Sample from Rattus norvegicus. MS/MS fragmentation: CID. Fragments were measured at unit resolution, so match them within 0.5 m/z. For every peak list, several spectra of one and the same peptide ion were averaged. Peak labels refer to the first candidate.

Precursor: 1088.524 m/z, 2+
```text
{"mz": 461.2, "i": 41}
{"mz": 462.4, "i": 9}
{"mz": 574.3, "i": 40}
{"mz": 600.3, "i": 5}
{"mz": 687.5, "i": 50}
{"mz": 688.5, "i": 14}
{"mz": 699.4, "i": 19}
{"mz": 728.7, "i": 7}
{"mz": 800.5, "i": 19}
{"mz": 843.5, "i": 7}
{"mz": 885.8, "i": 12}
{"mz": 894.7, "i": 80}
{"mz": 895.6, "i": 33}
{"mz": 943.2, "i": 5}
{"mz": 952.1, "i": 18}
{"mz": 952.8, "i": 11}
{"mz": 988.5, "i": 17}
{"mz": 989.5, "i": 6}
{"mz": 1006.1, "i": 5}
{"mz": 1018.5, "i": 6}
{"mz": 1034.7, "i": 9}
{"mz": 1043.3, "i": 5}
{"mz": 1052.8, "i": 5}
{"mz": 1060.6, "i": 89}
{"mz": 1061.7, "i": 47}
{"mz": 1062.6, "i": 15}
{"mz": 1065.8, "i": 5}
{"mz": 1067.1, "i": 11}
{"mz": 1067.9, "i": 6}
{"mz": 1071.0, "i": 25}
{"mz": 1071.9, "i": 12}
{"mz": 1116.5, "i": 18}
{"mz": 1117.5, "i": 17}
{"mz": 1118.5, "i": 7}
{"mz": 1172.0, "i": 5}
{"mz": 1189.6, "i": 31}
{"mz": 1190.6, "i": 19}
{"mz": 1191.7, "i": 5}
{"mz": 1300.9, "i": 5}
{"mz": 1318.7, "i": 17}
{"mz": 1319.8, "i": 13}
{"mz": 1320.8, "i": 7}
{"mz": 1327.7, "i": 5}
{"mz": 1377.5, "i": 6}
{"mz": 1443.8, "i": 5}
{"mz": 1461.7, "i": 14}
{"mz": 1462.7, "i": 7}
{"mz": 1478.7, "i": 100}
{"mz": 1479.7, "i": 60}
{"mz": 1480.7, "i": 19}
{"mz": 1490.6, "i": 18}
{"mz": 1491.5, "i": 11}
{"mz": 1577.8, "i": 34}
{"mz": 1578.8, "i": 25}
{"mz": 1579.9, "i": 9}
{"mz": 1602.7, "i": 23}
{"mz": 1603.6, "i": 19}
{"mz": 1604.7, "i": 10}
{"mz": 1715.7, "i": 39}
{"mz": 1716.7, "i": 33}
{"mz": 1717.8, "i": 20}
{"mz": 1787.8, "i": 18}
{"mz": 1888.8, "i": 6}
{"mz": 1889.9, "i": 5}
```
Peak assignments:
* 461.2 = y4
* 574.3 = y5
* 687.5 = y6
* 800.5 = y7
* 1060.6 = y9
* 1189.6 = y10
* 1318.7 = y11
* 1478.7 = y12
* 1577.8 = y13
* 1787.8 = y15
* 894.7 = y15++
* 952.1 = y16++
* 1116.5 = b9
* 1602.7 = b13
* 1715.7 = b14
* 943.2 = y16-H2O++
* 1461.7 = y12-NH3 or a12
* 462.4 = y4 isotope
* 688.5 = y6 isotope
* 1061.7 = y9 isotope
* 1190.6 = y10 isotope
* 1319.8 = y11 isotope
* 1479.7 = y12 isotope
* 1578.8 = y13 isotope
* 1603.6 = b13 isotope
* 1716.7 = b14 isotope
Shortlist:
* C[Carbamidomethyl]IDPIVC[Carbamidomethyl]EEPYLLIGDNR, near certain
Calculated mass: 2175.0340 Da | Explained intensity: 69% | Cleavages seen: 11 of 17 | Protein: Fibulin-5 (Fbln5, Q9WVH8) | Position in protein: 314-331